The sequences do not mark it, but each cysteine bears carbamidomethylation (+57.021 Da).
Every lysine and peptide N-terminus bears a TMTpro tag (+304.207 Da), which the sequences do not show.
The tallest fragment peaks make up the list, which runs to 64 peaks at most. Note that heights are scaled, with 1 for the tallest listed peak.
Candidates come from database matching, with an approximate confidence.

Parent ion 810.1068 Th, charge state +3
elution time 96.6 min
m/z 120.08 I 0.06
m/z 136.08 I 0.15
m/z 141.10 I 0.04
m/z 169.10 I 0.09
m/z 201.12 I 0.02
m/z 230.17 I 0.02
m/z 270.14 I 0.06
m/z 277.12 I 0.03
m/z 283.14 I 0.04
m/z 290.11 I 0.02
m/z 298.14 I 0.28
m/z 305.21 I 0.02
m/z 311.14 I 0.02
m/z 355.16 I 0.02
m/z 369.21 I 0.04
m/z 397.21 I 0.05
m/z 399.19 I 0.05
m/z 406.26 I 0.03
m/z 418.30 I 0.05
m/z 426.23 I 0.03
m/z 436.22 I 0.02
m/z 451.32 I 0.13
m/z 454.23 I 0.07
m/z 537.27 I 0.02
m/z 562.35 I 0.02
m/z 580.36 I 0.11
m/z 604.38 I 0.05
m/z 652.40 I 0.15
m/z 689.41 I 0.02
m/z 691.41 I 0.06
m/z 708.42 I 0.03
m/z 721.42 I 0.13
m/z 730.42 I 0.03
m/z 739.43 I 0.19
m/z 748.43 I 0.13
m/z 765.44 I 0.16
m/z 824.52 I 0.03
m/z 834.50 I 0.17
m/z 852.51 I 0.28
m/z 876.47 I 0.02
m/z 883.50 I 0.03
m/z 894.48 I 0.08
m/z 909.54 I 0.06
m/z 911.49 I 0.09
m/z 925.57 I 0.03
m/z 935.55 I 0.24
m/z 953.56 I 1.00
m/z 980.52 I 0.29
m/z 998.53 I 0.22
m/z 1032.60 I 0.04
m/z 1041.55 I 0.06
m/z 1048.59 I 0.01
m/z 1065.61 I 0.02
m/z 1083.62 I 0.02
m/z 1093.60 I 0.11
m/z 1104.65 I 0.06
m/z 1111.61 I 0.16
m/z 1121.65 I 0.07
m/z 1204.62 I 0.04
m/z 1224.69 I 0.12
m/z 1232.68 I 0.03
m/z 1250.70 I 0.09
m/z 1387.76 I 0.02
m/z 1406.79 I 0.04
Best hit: LWSGYSLLYFEGQEK
Estimated probability: 99%
Other candidates: -
Formula: C103[13C]14H172N20[15N]4O31; Calculated mass: 2427.2971 Da; Share of listed intensity explained: 38%; Backbone bonds with an ion: 14 of 14; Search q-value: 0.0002; Source protein: Collagen type IV alpha 2 chain (Col4a2, F1M6Q3); Protein positions: 1506-1520; Protein's organism: Rattus norvegicus; Precursor neutral mass: 2427.299 Da
Peaks accounted for:
451.32  y1
580.36  y2
708.42  y3
765.44  y4
894.48  y5
1041.55  y6
1204.62  y7
418.30  b1
604.38  b2
691.41  b3
748.43  b4
911.49  b5
998.53  b6
1111.61  b7
1224.69  b8
1387.76  b9
562.35  y2-18
876.47  y5-18
730.42  b4-18
980.52  b6-18
1093.60  b7-18
883.50  a5
1083.62  a7
120.08  imm. F
136.08  imm. Y
305.21  tag ion

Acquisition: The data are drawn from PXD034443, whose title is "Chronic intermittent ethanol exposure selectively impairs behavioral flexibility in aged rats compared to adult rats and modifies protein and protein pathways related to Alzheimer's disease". Source species: Rattus norvegicus. The sample: material: hippocampus; time: young adult (8 weeks old at start); tmt mix: ethanol gavage and water gavage rats; fraction: 16. The peptides result from digestion with trypsin. Acquisition was done on Q Exactive HF.